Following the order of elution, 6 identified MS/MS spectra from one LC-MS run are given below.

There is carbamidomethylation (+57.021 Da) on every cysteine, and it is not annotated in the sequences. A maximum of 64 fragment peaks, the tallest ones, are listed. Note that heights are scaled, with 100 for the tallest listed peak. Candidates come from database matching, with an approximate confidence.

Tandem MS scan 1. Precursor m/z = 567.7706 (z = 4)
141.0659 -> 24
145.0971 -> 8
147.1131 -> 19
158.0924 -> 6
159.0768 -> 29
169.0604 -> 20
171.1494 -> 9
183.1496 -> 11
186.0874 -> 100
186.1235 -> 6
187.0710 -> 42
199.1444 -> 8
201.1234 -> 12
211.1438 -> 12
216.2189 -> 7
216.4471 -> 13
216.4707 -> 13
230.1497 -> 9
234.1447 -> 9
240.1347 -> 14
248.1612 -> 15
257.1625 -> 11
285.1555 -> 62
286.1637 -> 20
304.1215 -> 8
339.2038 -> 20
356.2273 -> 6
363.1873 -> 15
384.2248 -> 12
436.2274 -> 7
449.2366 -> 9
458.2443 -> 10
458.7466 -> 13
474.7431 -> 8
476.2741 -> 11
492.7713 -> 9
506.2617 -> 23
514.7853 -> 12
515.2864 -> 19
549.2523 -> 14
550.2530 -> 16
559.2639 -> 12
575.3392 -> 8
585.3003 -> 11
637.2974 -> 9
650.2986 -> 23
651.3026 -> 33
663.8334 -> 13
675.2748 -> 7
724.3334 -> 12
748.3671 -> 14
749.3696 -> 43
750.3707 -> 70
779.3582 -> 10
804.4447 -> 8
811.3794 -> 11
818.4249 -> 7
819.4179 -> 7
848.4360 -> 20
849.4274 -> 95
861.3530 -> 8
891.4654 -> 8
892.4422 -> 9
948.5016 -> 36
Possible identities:
1. SDKKPDREEIQMSSMGSNTK: probable
Modified residues: none; Elemental formula: C90H154N28O36S2; Explained intensity: 9%; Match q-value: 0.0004; From protein: Catenin delta 1 (CTNND1, A0ABI0NUK1); Observed mass: 2267.053 Da; Order taken from the database: S1-Q11, M12-S13, S17-N18
Fragment annotation: 147.1131 [y(1)], 248.1612 [y(2)], 449.2366 [y(4)], 506.2617 [y(5)], 637.2974 [y(6)], 724.3334 [y(7)], 663.8334 [b(11)(2+)], 230.1497 [y(2)-H2O]
Likely also present: DAVTYTEHAK [z=2] - 187.0710 [b(2)], 550.2530 [b(5)], 585.3003 [y(5)], 651.3026 [b(6)], 748.3671 [y(6)]

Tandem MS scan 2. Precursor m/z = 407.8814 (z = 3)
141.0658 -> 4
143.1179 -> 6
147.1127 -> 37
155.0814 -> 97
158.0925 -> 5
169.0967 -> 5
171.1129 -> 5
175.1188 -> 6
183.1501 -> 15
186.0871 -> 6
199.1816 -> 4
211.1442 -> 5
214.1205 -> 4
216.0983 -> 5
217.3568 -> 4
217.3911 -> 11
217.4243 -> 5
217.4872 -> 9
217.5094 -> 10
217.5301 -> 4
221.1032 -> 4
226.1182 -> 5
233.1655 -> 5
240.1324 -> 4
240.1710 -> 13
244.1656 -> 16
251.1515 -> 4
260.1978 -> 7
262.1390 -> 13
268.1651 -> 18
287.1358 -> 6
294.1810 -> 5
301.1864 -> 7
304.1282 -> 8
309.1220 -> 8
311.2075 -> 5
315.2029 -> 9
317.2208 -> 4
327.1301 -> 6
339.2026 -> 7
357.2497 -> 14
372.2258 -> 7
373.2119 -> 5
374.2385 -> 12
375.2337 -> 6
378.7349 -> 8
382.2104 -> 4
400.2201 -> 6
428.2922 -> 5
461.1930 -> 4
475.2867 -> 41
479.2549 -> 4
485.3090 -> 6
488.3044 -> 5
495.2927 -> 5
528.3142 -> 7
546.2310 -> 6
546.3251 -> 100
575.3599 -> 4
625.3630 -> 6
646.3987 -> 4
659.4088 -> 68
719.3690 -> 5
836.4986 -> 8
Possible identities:
1. KCGETAFIAPK: probable
Modified residues: only the fixed ones; Elemental formula: C54H88N14O16S; Explained intensity: 10%; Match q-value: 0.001; From protein: Phosphoribosylaminoimidazole carboxylase (PAICS, F1MN04); Observed mass: 1220.622 Da; Order taken from the database: K1-T5
Fragment annotation: 147.1127 [y(1)], 244.1656 [y(2)], 315.2029 [y(3)], 428.2922 [y(4)], 575.3599 [y(5)], 646.3987 [y(6)]

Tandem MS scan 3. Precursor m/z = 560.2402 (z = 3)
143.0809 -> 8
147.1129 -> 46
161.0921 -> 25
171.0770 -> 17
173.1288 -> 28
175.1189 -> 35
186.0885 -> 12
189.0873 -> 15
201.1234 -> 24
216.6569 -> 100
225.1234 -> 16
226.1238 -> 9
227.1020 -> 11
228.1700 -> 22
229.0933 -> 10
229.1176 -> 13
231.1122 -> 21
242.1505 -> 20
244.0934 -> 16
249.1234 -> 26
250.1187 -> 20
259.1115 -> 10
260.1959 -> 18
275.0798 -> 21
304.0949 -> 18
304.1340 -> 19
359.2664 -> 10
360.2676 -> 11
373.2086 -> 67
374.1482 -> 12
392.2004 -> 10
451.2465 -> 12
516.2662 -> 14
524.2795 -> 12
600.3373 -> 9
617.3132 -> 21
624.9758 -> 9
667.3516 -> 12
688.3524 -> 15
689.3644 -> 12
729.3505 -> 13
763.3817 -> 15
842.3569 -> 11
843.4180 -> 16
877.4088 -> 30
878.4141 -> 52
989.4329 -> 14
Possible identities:
1. NCVDVNECATGFHR: probable
Modified residues: only the fixed ones; Elemental formula: C67H103N23O24S2; Explained intensity: 12%; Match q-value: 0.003; From protein: Nidogen-2 (NID2, A7E306); Observed mass: 1677.699 Da; Order taken from the database: N1-C2, D4-C8, G11-H13
Fragment annotation: 175.1189 [y(1)], 516.2662 [y(4)], 617.3132 [y(5)], 688.3524 [y(6)], 275.0798 [b(2)], 374.1482 [b(3)]

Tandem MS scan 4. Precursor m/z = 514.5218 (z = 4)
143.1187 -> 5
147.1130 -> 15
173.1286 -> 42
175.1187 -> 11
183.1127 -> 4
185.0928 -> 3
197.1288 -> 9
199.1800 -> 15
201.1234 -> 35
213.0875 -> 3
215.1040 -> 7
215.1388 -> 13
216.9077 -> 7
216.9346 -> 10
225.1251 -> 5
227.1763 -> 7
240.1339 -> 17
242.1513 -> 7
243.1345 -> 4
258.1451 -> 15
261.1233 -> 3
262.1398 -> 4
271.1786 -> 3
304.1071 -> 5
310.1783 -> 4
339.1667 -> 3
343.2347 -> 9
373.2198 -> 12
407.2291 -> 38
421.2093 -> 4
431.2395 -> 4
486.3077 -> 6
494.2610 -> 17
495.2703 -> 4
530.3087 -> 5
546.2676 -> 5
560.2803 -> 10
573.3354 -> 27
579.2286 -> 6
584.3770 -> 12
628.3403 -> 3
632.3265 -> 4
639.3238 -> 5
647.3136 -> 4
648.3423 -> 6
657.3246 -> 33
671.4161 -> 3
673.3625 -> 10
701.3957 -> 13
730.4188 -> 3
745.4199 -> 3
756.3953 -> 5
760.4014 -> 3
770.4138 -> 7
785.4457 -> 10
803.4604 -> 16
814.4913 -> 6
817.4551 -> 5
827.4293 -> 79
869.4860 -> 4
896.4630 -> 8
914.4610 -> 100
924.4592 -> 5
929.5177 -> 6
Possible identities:
1. RTSSNTLHYIHIEQLDK: probable
Modified residues: none; Elemental formula: C89H143N27O29; Explained intensity: 6%; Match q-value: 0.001; From protein: E3 ubiquitin-protein ligase HUWE1 (HUWE1, A0AAA9SGA6); Observed mass: 2054.058 Da; Order taken from the database: R1-N5, H8-H11, E13-L15
Fragment annotation: 147.1130 [y(1)], 262.1398 [y(2)], 632.3265 [y(5)], 745.4199 [y(6)], 648.3423 [y(10)(2+)], 546.2676 [b(5)], 647.3136 [b(6)], 760.4014 [b(7)]
Likely also present: KQEELQLLEQQR [z=3] - 175.1187 [y(1)], 431.2395 [y(3)], 560.2803 [y(4)], 673.3625 [y(5)], 756.3953 [b(6)]

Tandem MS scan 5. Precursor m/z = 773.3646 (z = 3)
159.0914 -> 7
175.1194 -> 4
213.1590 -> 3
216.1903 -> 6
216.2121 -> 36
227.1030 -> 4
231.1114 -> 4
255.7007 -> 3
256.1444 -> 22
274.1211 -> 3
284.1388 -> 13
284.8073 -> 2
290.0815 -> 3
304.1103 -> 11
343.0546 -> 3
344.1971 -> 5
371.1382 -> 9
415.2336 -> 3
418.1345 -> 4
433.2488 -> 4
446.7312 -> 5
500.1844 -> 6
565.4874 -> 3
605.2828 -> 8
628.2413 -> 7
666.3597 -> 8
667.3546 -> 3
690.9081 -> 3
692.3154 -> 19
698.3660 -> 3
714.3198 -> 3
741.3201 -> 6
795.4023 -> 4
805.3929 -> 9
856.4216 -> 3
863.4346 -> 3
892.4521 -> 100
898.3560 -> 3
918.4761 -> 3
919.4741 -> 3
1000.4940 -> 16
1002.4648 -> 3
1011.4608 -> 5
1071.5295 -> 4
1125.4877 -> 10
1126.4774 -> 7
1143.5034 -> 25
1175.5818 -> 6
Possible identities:
1. EGSGDGGRAELNPWPEYINTR: probable
Modified residues: none; Elemental formula: C99H148N30O35; Explained intensity: 52%; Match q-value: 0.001; From protein: Threonine--tRNA ligase 1, cytoplasmic (TARS1, Q3ZBV8); Observed mass: 2317.072 Da; Order taken from the database: E1-N12, P13-W14, Y17-T20
Fragment annotation: 175.1194 [y(1)], 666.3597 [y(5)], 795.4023 [y(6)], 892.4521 [y(7)], 446.7312 [y(7)(2+)], 1175.5818 [y(9)], 1143.5034 [b(12)], 1011.4608 [b(11)-H2O], 1125.4877 [b(12)-H2O], 1126.4774 [b(12)-NH3], 227.1030 [internal-PE], 256.1444 [internal-PW-CO], 284.1388 [internal-PW], 159.0914 [imm. W]

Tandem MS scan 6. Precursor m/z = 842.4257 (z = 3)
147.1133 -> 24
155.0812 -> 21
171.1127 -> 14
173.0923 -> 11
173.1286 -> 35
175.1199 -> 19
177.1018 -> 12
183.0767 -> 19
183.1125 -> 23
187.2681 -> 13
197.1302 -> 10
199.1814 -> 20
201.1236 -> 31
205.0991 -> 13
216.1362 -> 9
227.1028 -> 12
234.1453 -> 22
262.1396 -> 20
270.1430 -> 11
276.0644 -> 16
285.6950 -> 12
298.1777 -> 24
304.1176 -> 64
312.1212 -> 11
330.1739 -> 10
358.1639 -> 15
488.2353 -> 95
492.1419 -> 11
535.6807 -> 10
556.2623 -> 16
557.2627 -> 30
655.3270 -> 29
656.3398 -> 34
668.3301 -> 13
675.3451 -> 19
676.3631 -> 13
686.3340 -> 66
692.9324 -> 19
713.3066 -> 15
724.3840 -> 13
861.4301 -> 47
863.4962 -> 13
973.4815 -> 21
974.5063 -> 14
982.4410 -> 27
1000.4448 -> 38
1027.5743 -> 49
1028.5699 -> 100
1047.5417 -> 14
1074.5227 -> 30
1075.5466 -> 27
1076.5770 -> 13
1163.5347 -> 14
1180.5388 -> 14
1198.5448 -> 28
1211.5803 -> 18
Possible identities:
1. VTSSGPVINHGSWQTISVEELER: probable
Modified residues: none; Elemental formula: C109H173N31O38; Explained intensity: 16%; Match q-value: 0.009; From protein: Growth arrest-specific protein 6 (GAS6, A0A3Q1MAA6); Observed mass: 2524.255 Da; Order taken from the database: V1-T2, S3-G5, P6-Q14, S17-E22
Fragment annotation: 175.1199 [y(1)], 861.4301 [y(7)], 974.5063 [y(8)], 1075.5466 [y(9)], 1047.5417 [y(18)(2+)], 201.1236 [b(2)], 183.1125 [b(2)-H2O], 270.1430 [b(3)-H2O], 173.1286 [a(2)]
Likely also present: TPVEEVPAAIAPFQGR [z=2] - 298.1777 [b(3)], 556.2623 [b(5)], 655.3270 [b(6)], 1027.5743 [y(10)]

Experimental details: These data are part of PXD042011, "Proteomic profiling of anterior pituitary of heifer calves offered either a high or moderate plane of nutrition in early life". Source organism: Bos taurus. Enzymatic digestion was performed using trypsin. MS instrument: Q Exactive HF | fragmentation: HCD.